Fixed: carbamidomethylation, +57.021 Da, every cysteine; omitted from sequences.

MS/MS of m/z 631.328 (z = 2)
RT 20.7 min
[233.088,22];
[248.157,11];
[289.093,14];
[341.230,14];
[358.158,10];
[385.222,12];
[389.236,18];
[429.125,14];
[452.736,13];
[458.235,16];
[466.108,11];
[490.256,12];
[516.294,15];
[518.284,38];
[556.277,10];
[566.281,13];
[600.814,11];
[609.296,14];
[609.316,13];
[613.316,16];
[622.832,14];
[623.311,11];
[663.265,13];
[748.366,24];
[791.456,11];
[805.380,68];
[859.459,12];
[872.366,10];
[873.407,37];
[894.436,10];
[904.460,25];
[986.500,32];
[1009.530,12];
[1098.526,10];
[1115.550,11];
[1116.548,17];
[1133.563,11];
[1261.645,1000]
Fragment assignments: b3 (385.22), y3 (389.24), y4 (518.28), b7 (873.41), b8 (986.50), b9-NH3 (1098.53), b9 (1115.55), prec (1261.65)
Match: RIDMVEELEK (highly likely, 90%)
PTMs: none | Chemical formula: C53H92N14O19S | Matched intensity: 71% | Bond coverage: 5 of 9 | Measured neutral mass: 1260.641 Da | Stretches of unproven order: R1-D3, M4-E6

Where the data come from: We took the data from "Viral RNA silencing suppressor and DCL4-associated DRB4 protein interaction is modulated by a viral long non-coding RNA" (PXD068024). The sample under study is from Nicotiana benthamiana. Experimental condition: material: leaf; treatment: TurboID-EYFP-p14 (bait); extract: streptavidin enrichment of biotinylated proteins; dose: 200 µM biotin; time: 40 h post-infiltration plus 6 h biotin; method: timsTOF Pro 2, DDA. The enzyme used for digestion was trypsin.